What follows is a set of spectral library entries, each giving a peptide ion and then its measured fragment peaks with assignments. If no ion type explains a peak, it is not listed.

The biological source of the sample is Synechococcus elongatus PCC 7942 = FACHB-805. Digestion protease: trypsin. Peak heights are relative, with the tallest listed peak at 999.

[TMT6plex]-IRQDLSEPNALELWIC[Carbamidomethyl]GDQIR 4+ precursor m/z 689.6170
159.092 290 imm W
175.119 252 y1
230.171 999 tag ion
315.260 114 a1
343.255 275 b1
416.261 64 y3
536.305 131 b7 2+
588.305 66 y5
641.852 279 b9 2+
677.371 228 b10 2+
733.914 77 b11 2+
748.341 196 y6
798.434 220 b12 2+
861.426 134 y7
1047.506 85 y8
1071.605 67 b7
Match confidence: 99%

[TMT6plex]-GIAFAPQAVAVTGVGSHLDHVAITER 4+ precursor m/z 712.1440
110.072 97 imm H
120.081 84 imm F
143.118 68 int(AV-CO)
171.113 102 int(AV)
175.119 131 y1
198.124 56 int(PQ-CO)
201.124 29 int(VT)
226.119 447 int(PQ)
230.170 85 tag ion
240.134 24 int(VTG-H2O)
242.150 45 int(AVA)
258.145 25 int(VTG)
282.120 28 int(GSH)
297.156 214 int(APQ)
329.182 27 int(AVTG)
372.281 26 a2
396.225 33 int(PQAV)
400.276 61 b2
405.210 77 y3
471.313 215 b3
518.295 35 y4
589.331 143 y5
590.386 69 a4
595.818 62 y10 2+
618.381 435 b4
639.333 22 y11 2+
661.424 79 a5
667.844 80 y12 2+
688.401 73 y6
689.419 999 b5
717.378 29 y13 2+
745.889 95 y14 2+
787.408 33 y15-H2O 2+
796.413 147 y15 2+
825.458 225 y7
845.947 62 y16 2+
881.466 76 y17 2+
914.530 75 b7
931.001 28 y18 2+
940.485 152 y8
966.521 22 y19 2+
985.568 83 b8
1053.569 136 y9
1190.628 68 y10
1277.661 30 y11
1334.682 114 y12
1490.771 35 y14
1591.821 50 y15
Match confidence: 99%